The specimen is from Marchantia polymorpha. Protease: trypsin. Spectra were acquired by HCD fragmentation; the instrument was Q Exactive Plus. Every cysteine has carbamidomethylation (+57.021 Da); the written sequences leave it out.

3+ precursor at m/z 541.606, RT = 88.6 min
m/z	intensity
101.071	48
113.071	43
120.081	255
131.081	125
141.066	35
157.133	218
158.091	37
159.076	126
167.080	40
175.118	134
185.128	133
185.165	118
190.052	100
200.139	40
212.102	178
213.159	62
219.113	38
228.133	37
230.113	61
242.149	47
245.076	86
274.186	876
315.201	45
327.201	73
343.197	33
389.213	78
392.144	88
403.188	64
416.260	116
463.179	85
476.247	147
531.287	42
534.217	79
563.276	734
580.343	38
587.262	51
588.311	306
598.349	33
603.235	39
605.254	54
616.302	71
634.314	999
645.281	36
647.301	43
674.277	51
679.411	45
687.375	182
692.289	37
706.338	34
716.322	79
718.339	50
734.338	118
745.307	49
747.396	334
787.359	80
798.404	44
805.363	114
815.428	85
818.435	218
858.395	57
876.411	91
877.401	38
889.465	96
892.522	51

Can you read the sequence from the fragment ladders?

The neutral mass of the precursor (m/z 541.606, 3+) is 1621.796 Da.

y ions read from the C-terminal end; the starting point is water plus a proton (19.018):
y1 175.118: +156.100 = R
y2 274.186: +99.068 = V
y3 389.213: +115.027 = D
y4 476.247: +87.034 = S
y5 563.276: +87.029 = S
y6 634.314: +71.038 = A
y7 747.396: +113.082 = L/I
y8 818.435: +71.039 = A
y9 889.465: +71.030 = A
Remaining mass between the last y ion and MH+: 733.34 = an open gap

The b series goes from the N-terminus, and its starting value is a proton (1.007):
b2 159.076: +158.069 = a gap (could be A + S, or G + T, in either order)
b3 230.113: +71.037 = A
b4 343.197: +113.084 = L/I
b6 587.262: +244.065 = a gap (could be D + E, in either order)
b7 734.338: +147.076 = F
b8 805.363: +71.025 = A
b9 876.411: +71.048 = A

Sequence with mass gaps: [158.069]AL[244.065]FAALASSDVR. Read L as L or I.

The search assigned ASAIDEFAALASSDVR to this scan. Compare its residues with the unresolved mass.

158.069 Da is AS, whose residues add up to 158.069.
244.065 Da is DE, whose residues add up to 244.070.
Peptide mass: 1621.795 Da (calculated).

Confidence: 0.99
Marked peaks: imm(F) 120.081 | a2 131.081 | b2-H2O 141.066 | internal AI-CO 157.133 | y1-NH3 158.091 | b2 159.076 | y1 175.118 | internal AI 185.128 | b3-H2O 212.102 | internal FA 219.113 | b3 230.113 | internal DE 245.076 | y2 274.186 | a4 315.201 | b4 343.197 | y3 389.213 | internal DEF 392.144 | internal DEFA 463.179 | y4 476.247 | y5 563.276 | b6 587.262 | y6-H2O 616.302 | y6 634.314 | a7 706.338 | b7-H2O 716.322 | b7 734.338 | y7 747.396 | b8-H2O 787.359 | b8 805.363 | y8 818.435 | b9-H2O 858.395 | b9 876.411 | y9 889.465
Probably co-isolated: IVNIGTVLQVGDGIAR, charge 3, m/z 542.32; its peaks: b2 213.159 | b3 327.201 | y4 416.260 | y5 531.287 | y6 588.311 | y7 687.375